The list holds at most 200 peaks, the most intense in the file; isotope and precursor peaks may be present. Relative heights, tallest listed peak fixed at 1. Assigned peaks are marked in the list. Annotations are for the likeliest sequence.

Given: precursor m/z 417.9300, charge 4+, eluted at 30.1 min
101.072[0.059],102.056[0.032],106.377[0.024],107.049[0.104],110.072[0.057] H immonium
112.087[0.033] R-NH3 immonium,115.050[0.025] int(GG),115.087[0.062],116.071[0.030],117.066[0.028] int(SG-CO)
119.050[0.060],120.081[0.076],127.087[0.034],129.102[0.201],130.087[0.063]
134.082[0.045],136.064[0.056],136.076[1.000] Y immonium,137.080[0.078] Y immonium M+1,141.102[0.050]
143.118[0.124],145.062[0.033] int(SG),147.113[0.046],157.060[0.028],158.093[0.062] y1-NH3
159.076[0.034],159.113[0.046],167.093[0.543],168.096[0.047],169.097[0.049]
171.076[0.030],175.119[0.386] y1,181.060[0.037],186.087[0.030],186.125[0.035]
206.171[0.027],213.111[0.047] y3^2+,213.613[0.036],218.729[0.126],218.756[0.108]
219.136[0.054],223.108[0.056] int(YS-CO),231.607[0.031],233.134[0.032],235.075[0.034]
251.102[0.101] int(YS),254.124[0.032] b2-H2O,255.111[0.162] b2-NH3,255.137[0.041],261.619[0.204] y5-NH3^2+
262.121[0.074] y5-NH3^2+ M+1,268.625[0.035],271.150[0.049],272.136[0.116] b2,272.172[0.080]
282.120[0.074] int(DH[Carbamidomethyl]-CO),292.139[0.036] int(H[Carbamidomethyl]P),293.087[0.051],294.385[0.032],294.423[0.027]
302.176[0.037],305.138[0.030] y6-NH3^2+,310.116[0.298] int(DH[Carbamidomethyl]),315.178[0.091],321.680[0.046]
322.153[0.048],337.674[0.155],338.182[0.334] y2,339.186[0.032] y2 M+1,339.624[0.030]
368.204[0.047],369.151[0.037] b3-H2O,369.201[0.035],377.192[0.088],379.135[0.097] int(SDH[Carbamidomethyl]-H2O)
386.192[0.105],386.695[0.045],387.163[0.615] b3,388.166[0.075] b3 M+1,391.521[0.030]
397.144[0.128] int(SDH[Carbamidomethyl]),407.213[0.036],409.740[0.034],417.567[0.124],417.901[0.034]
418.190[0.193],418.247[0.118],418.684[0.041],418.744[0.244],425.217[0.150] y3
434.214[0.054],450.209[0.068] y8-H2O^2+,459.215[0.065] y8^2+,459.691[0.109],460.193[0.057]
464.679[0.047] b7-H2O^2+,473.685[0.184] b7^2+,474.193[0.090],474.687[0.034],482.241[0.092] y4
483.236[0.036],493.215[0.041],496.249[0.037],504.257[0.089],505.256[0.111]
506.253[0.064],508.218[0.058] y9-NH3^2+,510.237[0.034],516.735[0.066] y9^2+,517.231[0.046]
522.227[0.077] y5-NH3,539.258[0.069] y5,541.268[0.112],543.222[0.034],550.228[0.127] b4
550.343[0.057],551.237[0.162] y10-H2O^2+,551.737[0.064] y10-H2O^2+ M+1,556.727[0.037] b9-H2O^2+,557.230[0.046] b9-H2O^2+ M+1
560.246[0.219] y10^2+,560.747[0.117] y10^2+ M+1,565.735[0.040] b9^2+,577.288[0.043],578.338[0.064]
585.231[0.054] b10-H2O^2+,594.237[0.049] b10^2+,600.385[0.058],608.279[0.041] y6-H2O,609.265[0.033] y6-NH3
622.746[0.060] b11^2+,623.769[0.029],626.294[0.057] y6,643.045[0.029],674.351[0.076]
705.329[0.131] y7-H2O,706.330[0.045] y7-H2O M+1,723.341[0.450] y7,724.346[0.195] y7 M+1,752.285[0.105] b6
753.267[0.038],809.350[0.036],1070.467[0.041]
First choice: DRDYSDH[Carbamidomethyl]PSGGSYR (highly likely)
Mass error: -0.9 ppm
Explained intensity: 56%
Cleavages seen: 12 of 13
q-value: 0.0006
Residues the ladder does not order: D1-R2

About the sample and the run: The sample was sourced from Homo sapiens. Sample details: material: CD4+ T helper cells (TH0 culture); treatment: UV crosslinking; extract: oligo-dT RNA interactome capture eluate, RNase treated. Proteins were digested with trypsin. Instrument: Q Exactive HF; fragmentation: HCD.